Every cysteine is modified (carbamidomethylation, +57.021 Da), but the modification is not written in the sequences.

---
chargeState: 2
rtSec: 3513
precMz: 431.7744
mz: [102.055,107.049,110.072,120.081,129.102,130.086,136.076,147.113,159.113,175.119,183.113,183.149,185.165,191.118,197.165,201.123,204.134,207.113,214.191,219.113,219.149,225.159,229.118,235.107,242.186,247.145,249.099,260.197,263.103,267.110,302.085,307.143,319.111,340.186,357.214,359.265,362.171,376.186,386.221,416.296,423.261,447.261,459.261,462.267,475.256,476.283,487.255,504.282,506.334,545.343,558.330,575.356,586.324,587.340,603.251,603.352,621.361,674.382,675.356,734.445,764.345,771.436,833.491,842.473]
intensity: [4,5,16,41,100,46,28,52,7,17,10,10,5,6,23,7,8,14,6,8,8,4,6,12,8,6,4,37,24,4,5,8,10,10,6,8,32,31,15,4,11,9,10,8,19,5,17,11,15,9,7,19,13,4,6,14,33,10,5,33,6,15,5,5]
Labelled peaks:
147.113 y1 +K
260.197 y2 +I
359.265 y3 +V
506.334 y4 +F
621.361 y5 +D
734.445 y6 +I
242.186 b2 +KI
357.214 b3 +D
504.282 b4 +F
603.352 b5 +V
129.102 y1-H2O
130.086 y1-NH3
225.159 b2-NH3
340.186 b3-NH3
487.255 b4-NH3
586.324 b5-NH3
214.191 a2
575.356 a5
423.261 precursor-NH3(2+)
362.171 int. DFV
376.186 int. IDF
475.256 int. IDFV
120.081 immonium F
Putative peptide: KIDFVIK
Conf.: near certain, 99%
Mods: none; Molecular formula: C42H71N9O10; Intensity explained: 60%; Cleavages seen: 6 of 6; Source protein: Chaperone protein DnaK (dnaK, A0AAI8MM49); Taxon: Helicobacter cinaedi; Neutral mass: 861.534 Da

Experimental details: Origin (species): Helicobacter cinaedi CCUG 18818 = ATCC BAA-847. Proteome of Helicobacter cinaedi strain BAA-847 was profiled under standard culture conditions and after 24 h infection of M1-type macrophages derived from donor blood, to find proteins linked to pathogenicity and foam cell formation. Recorded for this sample: strain: ATCC BAA-847. The digesting enzyme was trypsin. Instrument = Q Exactive HF.